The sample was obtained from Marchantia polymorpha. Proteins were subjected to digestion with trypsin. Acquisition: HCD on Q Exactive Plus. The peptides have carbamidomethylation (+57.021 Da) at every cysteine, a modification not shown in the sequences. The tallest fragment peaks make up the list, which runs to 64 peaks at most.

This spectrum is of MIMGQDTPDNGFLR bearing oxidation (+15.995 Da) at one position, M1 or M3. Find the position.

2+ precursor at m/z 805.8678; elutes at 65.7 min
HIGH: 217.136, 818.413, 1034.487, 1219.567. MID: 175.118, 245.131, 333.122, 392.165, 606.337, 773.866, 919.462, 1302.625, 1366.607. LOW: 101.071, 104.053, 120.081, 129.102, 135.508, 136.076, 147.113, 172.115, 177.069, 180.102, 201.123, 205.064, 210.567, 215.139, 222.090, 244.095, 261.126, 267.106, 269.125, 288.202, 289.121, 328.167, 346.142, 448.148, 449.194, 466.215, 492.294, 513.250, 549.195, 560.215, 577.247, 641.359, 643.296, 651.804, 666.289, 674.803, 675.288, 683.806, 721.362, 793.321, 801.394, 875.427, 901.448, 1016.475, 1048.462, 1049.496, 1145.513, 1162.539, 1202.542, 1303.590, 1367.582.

b2 at 245.131, y12 2+ at 683.806 and y12 at 1366.607 can be matched with the modification on M3, but not with it on M1. The modified site is M3, giving MIM[Oxidation]GQDTPDNGFLR.

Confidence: 99%
Ion assignments:
y1	175.118
y2	288.202
y4	492.294
y5	606.337
y6	721.362
y7	818.413
y8	919.462
y9	1034.487
y10	1162.539
y11	1219.567
y12	1366.607
y12 2+	683.806
b2	245.131
b3	392.165
b5	577.247
b7	793.321
y7-NH3	801.394
y8-H2O	901.448
y9-H2O	1016.475
y10-NH3	1145.513
y11-NH3	1202.542
y12-CH4SO 2+	651.804
y12-H2O 2+	674.803
y12-NH3 2+	675.288
b3-CH4SO	328.167
b5-CH4SO	513.250
b5-NH3	560.215
a2	217.136
precursor-CH4SO 2+	773.866
int. M[Oxidation]G-CO	177.069
int. M[Oxidation]G	205.064
int. IM[Oxidation]	261.126
int. M[Oxidation]GQ	333.122
int. M[Oxidation]GQD	448.148
imm. Q	101.071
imm. M	104.053
imm. F	120.081